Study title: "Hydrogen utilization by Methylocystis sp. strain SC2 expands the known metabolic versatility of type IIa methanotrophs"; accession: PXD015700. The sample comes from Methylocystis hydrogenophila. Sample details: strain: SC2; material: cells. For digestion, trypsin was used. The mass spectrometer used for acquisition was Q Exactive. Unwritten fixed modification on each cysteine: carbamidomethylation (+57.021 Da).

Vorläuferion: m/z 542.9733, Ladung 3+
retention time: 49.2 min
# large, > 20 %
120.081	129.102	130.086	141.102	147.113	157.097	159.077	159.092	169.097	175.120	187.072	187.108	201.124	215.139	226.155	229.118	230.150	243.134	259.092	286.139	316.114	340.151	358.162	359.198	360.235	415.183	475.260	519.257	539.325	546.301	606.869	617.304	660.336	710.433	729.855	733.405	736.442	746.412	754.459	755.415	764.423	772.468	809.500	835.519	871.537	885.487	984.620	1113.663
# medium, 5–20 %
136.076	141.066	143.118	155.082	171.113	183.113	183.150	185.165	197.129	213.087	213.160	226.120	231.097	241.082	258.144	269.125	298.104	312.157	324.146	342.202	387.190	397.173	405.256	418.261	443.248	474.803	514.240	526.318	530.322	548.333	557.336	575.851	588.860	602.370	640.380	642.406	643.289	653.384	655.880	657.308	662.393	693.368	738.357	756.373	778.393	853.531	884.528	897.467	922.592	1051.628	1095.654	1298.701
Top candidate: VGEEVEIVGIRPTTK
Chance of being right: 99%
Mods: none; Theoretical neutral mass: 1625.8988 Da; Precursor mass error: -0.5 ppm; Share of listed intensity explained: 39%; Backbone bonds with an ion: 9 of 14; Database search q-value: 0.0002; Observed mass: 1625.898 Da; Stretches of unproven order: G9-T14
Ion assignments:
129.102: a2
130.086: y1-NH3
147.113: y1
157.097: b2
230.150: y2-H2O
258.144: a3
286.139: b3
298.104: int GEE-H2O
316.114: int GEE
340.151: int EEV-H2O
342.202: int VEI
358.162: int EEV
387.190: a4
397.173: b4-H2O
415.183: b4
548.333: y10-H2O²⁺
557.336: y10²⁺
606.869: y11²⁺
643.289: b6
662.393: y12-H2O²⁺
754.459: y7-H2O
755.415: y14-H2O²⁺
756.373: b7
764.423: y14²⁺
772.468: y7
853.531: y8-H2O
871.537: y8
984.620: y9
1095.654: y10-H2O
1113.663: y10
Likely interfering peptide: WHNVKPQVDEIEFADGKR [z=4] - y1 175.120, b2 324.146, y3 360.235, y4 475.260, y5 546.301, y6 693.368